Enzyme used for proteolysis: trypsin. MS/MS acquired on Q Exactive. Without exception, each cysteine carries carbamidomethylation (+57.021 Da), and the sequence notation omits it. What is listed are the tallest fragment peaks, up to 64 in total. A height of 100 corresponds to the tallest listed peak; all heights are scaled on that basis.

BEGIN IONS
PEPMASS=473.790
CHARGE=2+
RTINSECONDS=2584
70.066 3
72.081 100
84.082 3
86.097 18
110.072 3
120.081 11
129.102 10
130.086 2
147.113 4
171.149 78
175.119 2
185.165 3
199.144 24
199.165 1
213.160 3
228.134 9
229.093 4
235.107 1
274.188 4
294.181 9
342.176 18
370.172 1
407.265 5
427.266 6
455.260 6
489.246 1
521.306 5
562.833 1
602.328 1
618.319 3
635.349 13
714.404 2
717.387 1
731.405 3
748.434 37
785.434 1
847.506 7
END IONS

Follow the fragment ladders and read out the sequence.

Precursor (2+) at m/z 473.790: neutral mass 945.565 Da.

y series, C-terminal end first, starting from the mass of water plus a proton (19.018):
y1 147.113: +128.095 = K
y2 294.181: +147.068 = F
y3 407.265: +113.084 = L/I
y4 521.306: +114.041 = N
y5 635.349: +114.043 = N
y6 748.434: +113.085 = L/I
y7 847.506: +99.072 = V
MH+ exceeds the last y ion by 99.07, corresponding to V

Assigned peptide VVLNNLFK, theoretical mass 945.565 Da. These steps cannot tell L from I.

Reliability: confident
Assignments: 72.081 (Imm-V), 171.149 (a2), 748.434 (y6), 199.144 (b2), 86.097 (Imm-L/I), 342.176 (int. LNN), 635.349 (y5), 120.081 (Imm-F), 129.102 (y1-H2O), 294.181 (y2), 228.134 (int. LN), 847.506 (y7), 455.260 (int. LNNL), 521.306 (y4), 407.265 (y3), 147.113 (y1), 229.093 (int. NN), 185.165 (int. VL-CO), 731.405 (y6-NH3), 213.160 (int. VL), 618.319 (y5-NH3), 84.082 (Imm-K-NH3), 130.086 (y1-NH3), 489.246 (int. NNLF)